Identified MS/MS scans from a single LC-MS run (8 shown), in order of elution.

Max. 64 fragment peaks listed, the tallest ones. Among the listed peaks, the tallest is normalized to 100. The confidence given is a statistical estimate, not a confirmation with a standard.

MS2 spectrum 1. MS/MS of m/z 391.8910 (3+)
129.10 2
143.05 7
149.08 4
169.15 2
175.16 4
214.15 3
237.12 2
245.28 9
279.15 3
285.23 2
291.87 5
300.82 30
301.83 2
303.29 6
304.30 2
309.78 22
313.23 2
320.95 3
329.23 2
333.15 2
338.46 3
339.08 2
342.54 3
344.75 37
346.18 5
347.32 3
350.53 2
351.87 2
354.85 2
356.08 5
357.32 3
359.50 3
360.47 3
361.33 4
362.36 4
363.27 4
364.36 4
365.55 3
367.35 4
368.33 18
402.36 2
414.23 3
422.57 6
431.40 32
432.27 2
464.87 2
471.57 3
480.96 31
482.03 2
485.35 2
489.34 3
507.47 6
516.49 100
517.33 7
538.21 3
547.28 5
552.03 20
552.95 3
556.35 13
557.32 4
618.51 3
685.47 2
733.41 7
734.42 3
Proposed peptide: AAAVKDESVKR, very strong, 99%
PTMs: none
Molecular formula: C49H88N16O17
Explained intensity: 72%
Observed mass: 1172.651 Da
Matched peaks:
129.10 2 ?
143.05 7 b2
149.08 4 ?
169.15 2 ?
175.16 4 y1
214.15 3 b3
237.12 2 ?
245.28 9 y4²⁺ or y6³⁺
279.15 3 ?
285.23 2 ?
291.87 5 ?
300.82 30 y5-H2O²⁺
301.83 2 ?
303.29 6 y2
304.30 2 ?
309.78 22 y5²⁺
313.23 2 b4
320.95 3 ?
329.23 2 ?
333.15 2 ?
338.46 3 ?
339.08 2 ?
342.54 3 ?
344.75 37 y9³⁺
346.18 5 ?
347.32 3 ?
350.53 2 ?
351.87 2 ?
354.85 2 ?
356.08 5 ?
357.32 3 ?
359.50 3 ?
360.47 3 ?
361.33 4 ?
362.36 4 ?
363.27 4 ?
364.36 4 ?
365.55 3 ?
367.35 4 ?
368.33 18 y10³⁺
402.36 2 y3
414.23 3 ?
422.57 6 ?
431.40 32 y7²⁺
432.27 2 ?
464.87 2 ?
471.57 3 ?
480.96 31 y8²⁺
482.03 2 ?
485.35 2 ?
489.34 3 y4
507.47 6 ?
516.49 100 y9²⁺
517.33 7 ?
538.21 3 ?
547.28 5 ?
552.03 20 y10²⁺
552.95 3 ?
556.35 13 b6
557.32 4 b6 isotope
618.51 3 ?
685.47 2 b7
733.41 7 y6
734.42 3 y6 isotope

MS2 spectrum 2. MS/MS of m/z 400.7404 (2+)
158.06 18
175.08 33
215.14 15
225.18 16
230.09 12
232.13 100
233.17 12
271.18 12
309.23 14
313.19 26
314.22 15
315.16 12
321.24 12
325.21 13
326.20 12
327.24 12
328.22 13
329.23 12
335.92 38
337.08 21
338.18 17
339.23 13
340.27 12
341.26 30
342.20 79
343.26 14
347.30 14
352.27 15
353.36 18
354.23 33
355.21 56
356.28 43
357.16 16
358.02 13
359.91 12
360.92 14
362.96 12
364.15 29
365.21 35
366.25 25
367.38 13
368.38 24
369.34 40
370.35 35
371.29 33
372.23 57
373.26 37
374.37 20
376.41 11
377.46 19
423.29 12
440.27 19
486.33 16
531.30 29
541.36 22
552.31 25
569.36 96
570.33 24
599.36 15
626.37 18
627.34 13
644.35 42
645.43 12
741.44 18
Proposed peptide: RLVAEGR, very strong, 99%
PTMs: none
Molecular formula: C33H61N13O10
Explained intensity: 34%
Observed mass: 799.466 Da
Matched peaks:
158.06 18 y1-NH3
175.08 33 y1
215.14 15 y2-NH3
225.18 16 ?
230.09 12 ?
232.13 100 y2
233.17 12 ?
271.18 12 ?
309.23 14 ?
313.19 26 ?
314.22 15 ?
315.16 12 ?
321.24 12 ?
325.21 13 ?
326.20 12 ?
327.24 12 ?
328.22 13 ?
329.23 12 ?
335.92 38 ?
337.08 21 ?
338.18 17 ?
339.23 13 ?
340.27 12 ?
341.26 30 a3
342.20 79 ?
343.26 14 ?
347.30 14 ?
352.27 15 b3-NH3
353.36 18 ?
354.23 33 ?
355.21 56 ?
356.28 43 ?
357.16 16 ?
358.02 13 ?
359.91 12 ?
360.92 14 ?
362.96 12 ?
364.15 29 ?
365.21 35 ?
366.25 25 ?
367.38 13 ?
368.38 24 ?
369.34 40 b3
370.35 35 ?
371.29 33 ?
372.23 57 ?
373.26 37 ?
374.37 20 ?
376.41 11 ?
377.46 19 ?
423.29 12 b4-NH3
440.27 19 b4
486.33 16 ?
531.30 29 y5
541.36 22 ?
552.31 25 b5-NH3
569.36 96 b5
570.33 24 b5 isotope
599.36 15 ?
626.37 18 b6
627.34 13 ?
644.35 42 y6
645.43 12 y6 isotope
741.44 18 ?

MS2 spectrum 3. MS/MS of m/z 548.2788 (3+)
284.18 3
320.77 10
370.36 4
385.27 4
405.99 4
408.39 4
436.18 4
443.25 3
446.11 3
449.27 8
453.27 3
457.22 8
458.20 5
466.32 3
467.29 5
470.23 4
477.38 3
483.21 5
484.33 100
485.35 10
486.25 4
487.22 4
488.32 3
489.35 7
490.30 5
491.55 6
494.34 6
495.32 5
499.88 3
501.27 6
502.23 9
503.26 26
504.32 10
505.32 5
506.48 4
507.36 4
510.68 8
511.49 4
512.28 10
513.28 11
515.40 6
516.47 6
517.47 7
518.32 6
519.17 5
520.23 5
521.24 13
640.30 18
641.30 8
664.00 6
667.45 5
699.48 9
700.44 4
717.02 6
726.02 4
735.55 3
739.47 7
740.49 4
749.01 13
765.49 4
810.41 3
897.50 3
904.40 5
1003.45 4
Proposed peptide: LGDKM(ox)NASAVHGEAVK, very strong, 99%
PTMs: oxidation on M5
Molecular formula: C68H115N21O24S
Explained intensity: 52%
Observed mass: 1641.815 Da
Matched peaks:
284.18 3 ?
320.77 10 y6²⁺
370.36 4 ?
385.27 4 ?
405.99 4 ?
408.39 4 ?
436.18 4 ?
443.25 3 ?
446.11 3 y4
449.27 8 y9²⁺
453.27 3 ?
457.22 8 ?
458.20 5 ?
466.32 3 ?
467.29 5 ?
470.23 4 ?
477.38 3 ?
483.21 5 ?
484.33 100 y10²⁺
485.35 10 ?
486.25 4 ?
487.22 4 ?
488.32 3 ?
489.35 7 ?
490.30 5 ?
491.55 6 ?
494.34 6 ?
495.32 5 ?
499.88 3 ?
501.27 6 ?
502.23 9 b10²⁺
503.26 26 y5
504.32 10 y5 isotope
505.32 5 ?
506.48 4 ?
507.36 4 ?
510.68 8 y15³⁺
511.49 4 ?
512.28 10 ?
513.28 11 ?
515.40 6 ?
516.47 6 ?
517.47 7 ?
518.32 6 ?
519.17 5 ?
520.23 5 ?
521.24 13 ?
640.30 18 y6
641.30 8 y6 isotope
664.00 6 ?
667.45 5 ?
699.48 9 b14²⁺
700.44 4 ?
717.02 6 ?
726.02 4 ?
735.55 3 ?
739.47 7 y7
740.49 4 y7 isotope
749.01 13 b15²⁺
765.49 4 y15²⁺
810.41 3 y8
897.50 3 y9
904.40 5 b9
1003.45 4 b10

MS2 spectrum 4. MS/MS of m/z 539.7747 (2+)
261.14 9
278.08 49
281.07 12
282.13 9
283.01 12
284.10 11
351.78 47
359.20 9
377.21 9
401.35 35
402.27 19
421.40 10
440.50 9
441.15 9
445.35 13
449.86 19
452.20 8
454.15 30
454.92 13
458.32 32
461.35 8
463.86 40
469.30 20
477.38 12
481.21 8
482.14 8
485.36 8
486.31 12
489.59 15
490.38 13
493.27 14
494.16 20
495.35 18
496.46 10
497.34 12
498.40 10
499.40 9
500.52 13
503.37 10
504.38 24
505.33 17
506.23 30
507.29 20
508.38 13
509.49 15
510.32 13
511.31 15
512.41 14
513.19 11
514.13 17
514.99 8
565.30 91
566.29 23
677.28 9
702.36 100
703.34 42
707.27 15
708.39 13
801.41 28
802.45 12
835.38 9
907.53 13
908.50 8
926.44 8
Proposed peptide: YNVHYNIR, very strong, 99%
PTMs: none
Molecular formula: C49H71N15O13
Explained intensity: 45%
Observed mass: 1077.535 Da
Matched peaks:
261.14 9 b2-NH3
278.08 49 b2
281.07 12 ?
282.13 9 ?
283.01 12 ?
284.10 11 ?
351.78 47 y5²⁺
359.20 9 b3-H2O
377.21 9 b3
401.35 35 y6²⁺
402.27 19 y3
421.40 10 ?
440.50 9 ?
441.15 9 ?
445.35 13 ?
449.86 19 ?
452.20 8 ?
454.15 30 ?
454.92 13 ?
458.32 32 y7²⁺
461.35 8 ?
463.86 40 ?
469.30 20 ?
477.38 12 ?
481.21 8 ?
482.14 8 ?
485.36 8 ?
486.31 12 ?
489.59 15 ?
490.38 13 ?
493.27 14 ?
494.16 20 ?
495.35 18 ?
496.46 10 ?
497.34 12 ?
498.40 10 ?
499.40 9 ?
500.52 13 ?
503.37 10 ?
504.38 24 ?
505.33 17 ?
506.23 30 ?
507.29 20 ?
508.38 13 ?
509.49 15 ?
510.32 13 ?
511.31 15 ?
512.41 14 ?
513.19 11 ?
514.13 17 b4
514.99 8 b4 isotope
565.30 91 y4
566.29 23 y4 isotope
677.28 9 b5
702.36 100 y5
703.34 42 y5 isotope
707.27 15 ?
708.39 13 ?
801.41 28 y6
802.45 12 y6 isotope
835.38 9 ?
907.53 13 ?
908.50 8 ?
926.44 8 ?

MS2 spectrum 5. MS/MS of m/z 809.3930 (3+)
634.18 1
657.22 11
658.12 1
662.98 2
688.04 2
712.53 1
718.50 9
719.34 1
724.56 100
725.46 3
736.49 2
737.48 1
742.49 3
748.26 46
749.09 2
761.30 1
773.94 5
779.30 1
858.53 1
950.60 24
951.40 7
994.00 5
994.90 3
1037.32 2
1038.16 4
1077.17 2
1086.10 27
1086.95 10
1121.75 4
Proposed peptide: ALAPSSPSGNAVSSNHSSNNLTASR, strong, 90%
PTMs: none
Molecular formula: C97H160N34O39
Explained intensity: 81%
Observed mass: 2425.157 Da
Matched peaks:
634.18 1 ?
657.22 11 y20-H2O³⁺
658.12 1 ?
662.98 2 ?
688.04 2 y13²⁺
712.53 1 ?
718.50 9 y22-H2O³⁺
719.34 1 ?
724.56 100 y22³⁺
725.46 3 ?
736.49 2 ?
737.48 1 ?
742.49 3 ?
748.26 46 y23³⁺
749.09 2 ?
761.30 1 ?
773.94 5 b17-H2O²⁺
779.30 1 ?
858.53 1 ?
950.60 24 y19²⁺
951.40 7 ?
994.00 5 y20²⁺
994.90 3 ?
1037.32 2 ?
1038.16 4 ?
1077.17 2 ?
1086.10 27 y22²⁺
1086.95 10 ?
1121.75 4 ?

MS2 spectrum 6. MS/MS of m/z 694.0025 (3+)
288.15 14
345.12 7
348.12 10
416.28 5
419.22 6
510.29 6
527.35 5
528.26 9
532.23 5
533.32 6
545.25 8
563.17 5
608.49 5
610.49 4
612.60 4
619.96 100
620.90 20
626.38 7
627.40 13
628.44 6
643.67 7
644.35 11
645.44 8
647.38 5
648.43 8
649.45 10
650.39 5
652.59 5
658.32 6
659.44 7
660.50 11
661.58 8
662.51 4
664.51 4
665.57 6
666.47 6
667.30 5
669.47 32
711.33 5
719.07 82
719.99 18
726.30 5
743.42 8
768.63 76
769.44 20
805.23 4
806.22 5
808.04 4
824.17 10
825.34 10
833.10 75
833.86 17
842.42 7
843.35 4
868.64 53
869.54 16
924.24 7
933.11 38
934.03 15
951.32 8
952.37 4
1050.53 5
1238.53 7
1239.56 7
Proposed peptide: TNEAEVVVPQAHSADEDLR, very strong, 99%
PTMs: none
Molecular formula: C86H138N26O34
Explained intensity: 69%
Observed mass: 2078.986 Da
Matched peaks:
288.15 14 y2
345.12 7 b3
348.12 10 ?
416.28 5 b4
419.22 6 ?
510.29 6 ?
527.35 5 b5-H2O
528.26 9 b5-NH3
532.23 5 y4
533.32 6 ?
545.25 8 b5
563.17 5 ?
608.49 5 ?
610.49 4 ?
612.60 4 ?
619.96 100 y11²⁺
620.90 20 ?
626.38 7 b6-H2O
627.40 13 b6-NH3
628.44 6 b6-NH3 isotope
643.67 7 ?
644.35 11 b6
645.44 8 ?
647.38 5 y5
648.43 8 ?
649.45 10 ?
650.39 5 ?
652.59 5 ?
658.32 6 ?
659.44 7 ?
660.50 11 y18³⁺ or y12-H2O²⁺
661.58 8 ?
662.51 4 ?
664.51 4 ?
665.57 6 ?
666.47 6 ?
667.30 5 ?
669.47 32 y12²⁺
711.33 5 ?
719.07 82 y13²⁺
719.99 18 ?
726.30 5 b7-NH3
743.42 8 b7
768.63 76 y14²⁺
769.44 20 ?
805.23 4 ?
806.22 5 ?
808.04 4 ?
824.17 10 y15-H2O²⁺
825.34 10 b8-NH3
833.10 75 y15²⁺
833.86 17 ?
842.42 7 b8
843.35 4 b8 isotope
868.64 53 y16²⁺
869.54 16 ?
924.24 7 ?
933.11 38 y17²⁺
934.03 15 ?
951.32 8 ?
952.37 4 ?
1050.53 5 ?
1238.53 7 y11
1239.56 7 y11 isotope

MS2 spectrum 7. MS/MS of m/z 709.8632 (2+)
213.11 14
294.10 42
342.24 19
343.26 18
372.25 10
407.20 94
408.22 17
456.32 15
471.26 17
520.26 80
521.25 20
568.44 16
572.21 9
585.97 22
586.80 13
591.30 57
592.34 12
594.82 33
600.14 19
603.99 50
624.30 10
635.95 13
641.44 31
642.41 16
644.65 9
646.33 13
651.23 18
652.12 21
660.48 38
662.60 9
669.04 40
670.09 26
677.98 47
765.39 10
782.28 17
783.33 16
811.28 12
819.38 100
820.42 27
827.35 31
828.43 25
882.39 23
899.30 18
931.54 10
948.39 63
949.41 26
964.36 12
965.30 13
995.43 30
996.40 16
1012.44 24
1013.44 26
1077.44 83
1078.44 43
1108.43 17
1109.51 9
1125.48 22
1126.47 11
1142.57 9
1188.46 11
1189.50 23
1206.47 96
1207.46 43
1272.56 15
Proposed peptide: VLEEENNALLM(ox)K, very strong, 99%
PTMs: oxidation on M11
Molecular formula: C60H103N15O22S
Explained intensity: 69%
Observed mass: 1417.712 Da
Matched peaks:
213.11 14 b2
294.10 42 y2
342.24 19 b3
343.26 18 ?
372.25 10 ?
407.20 94 y3
408.22 17 y3 isotope
456.32 15 ?
471.26 17 b4
520.26 80 y4
521.25 20 y4 isotope
568.44 16 ?
572.21 9 a5
585.97 22 ?
586.80 13 ?
591.30 57 y5
592.34 12 y5 isotope
594.82 33 ?
600.14 19 b5
603.99 50 y10²⁺
624.30 10 ?
635.95 13 ?
641.44 31 ?
642.41 16 ?
644.65 9 ?
646.33 13 ?
651.23 18 ?
652.12 21 ?
660.48 38 y11²⁺
662.60 9 ?
669.04 40 ?
670.09 26 ?
677.98 47 ?
765.39 10 ?
782.28 17 ?
783.33 16 ?
811.28 12 b7-NH3
819.38 100 y7
820.42 27 y7 isotope
827.35 31 ?
828.43 25 ?
882.39 23 b8-NH3
899.30 18 b8
931.54 10 ?
948.39 63 y8
949.41 26 y8 isotope
964.36 12 ?
965.30 13 ?
995.43 30 b9-NH3
996.40 16 b9-NH3 isotope
1012.44 24 b9
1013.44 26 ?
1077.44 83 y9
1078.44 43 y9 isotope
1108.43 17 b10-NH3
1109.51 9 b10-NH3 isotope
1125.48 22 b10
1126.47 11 b10 isotope
1142.57 9 ?
1188.46 11 y10-H2O
1189.50 23 y10-NH3
1206.47 96 y10
1207.46 43 y10 isotope
1272.56 15 b11

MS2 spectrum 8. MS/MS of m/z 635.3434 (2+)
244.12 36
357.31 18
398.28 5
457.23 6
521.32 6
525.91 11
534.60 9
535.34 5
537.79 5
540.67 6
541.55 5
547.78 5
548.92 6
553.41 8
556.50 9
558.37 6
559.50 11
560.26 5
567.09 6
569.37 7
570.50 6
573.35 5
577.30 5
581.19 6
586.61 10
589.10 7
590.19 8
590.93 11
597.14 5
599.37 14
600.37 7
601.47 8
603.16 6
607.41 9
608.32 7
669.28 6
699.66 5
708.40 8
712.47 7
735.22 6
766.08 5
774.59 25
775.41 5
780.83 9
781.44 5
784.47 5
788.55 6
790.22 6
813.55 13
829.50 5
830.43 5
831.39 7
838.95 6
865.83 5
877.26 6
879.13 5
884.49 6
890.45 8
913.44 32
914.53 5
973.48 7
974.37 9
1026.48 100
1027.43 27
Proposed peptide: (ac)-SAANATQQVIPK, very strong, 99%
PTMs: acetylation on the N-terminus
Molecular formula: C54H92N16O19
Explained intensity: 42%
Observed mass: 1268.672 Da
Matched peaks:
244.12 36 y2 or a3
357.31 18 y3
398.28 5 ?
457.23 6 b5
521.32 6 ?
525.91 11 ?
534.60 9 ?
535.34 5 y10²⁺
537.79 5 ?
540.67 6 ?
541.55 5 ?
547.78 5 ?
548.92 6 ?
553.41 8 ?
556.50 9 ?
558.37 6 b6
559.50 11 ?
560.26 5 ?
567.09 6 ?
569.37 7 ?
570.50 6 ?
573.35 5 ?
577.30 5 ?
581.19 6 ?
586.61 10 ?
589.10 7 ?
590.19 8 ?
590.93 11 ?
597.14 5 ?
599.37 14 ?
600.37 7 ?
601.47 8 ?
603.16 6 ?
607.41 9 ?
608.32 7 ?
669.28 6 b7-NH3
699.66 5 ?
708.40 8 ?
712.47 7 y6
735.22 6 ?
766.08 5 ?
774.59 25 ?
775.41 5 ?
780.83 9 ?
781.44 5 ?
784.47 5 ?
788.55 6 ?
790.22 6 ?
813.55 13 y7
829.50 5 ?
830.43 5 ?
831.39 7 ?
838.95 6 ?
865.83 5 ?
877.26 6 ?
879.13 5 ?
884.49 6 y8
890.45 8 ?
913.44 32 b9
914.53 5 b9 isotope
973.48 7 ?
974.37 9 ?
1026.48 100 b10
1027.43 27 b10 isotope

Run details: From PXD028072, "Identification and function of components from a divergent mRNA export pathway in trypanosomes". This sample is of Trypanosoma cruzi Dm28c origin. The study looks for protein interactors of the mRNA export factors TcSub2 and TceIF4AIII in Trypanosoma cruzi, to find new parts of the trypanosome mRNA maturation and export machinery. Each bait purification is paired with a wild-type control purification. Conditions of this sample: strain: Dm28c; genotype: wild type. The protease here was trypsin. Source instrument: LTQ Orbitrap XL ETD. Fragment masses are of low resolution, good to about 0.5 m/z.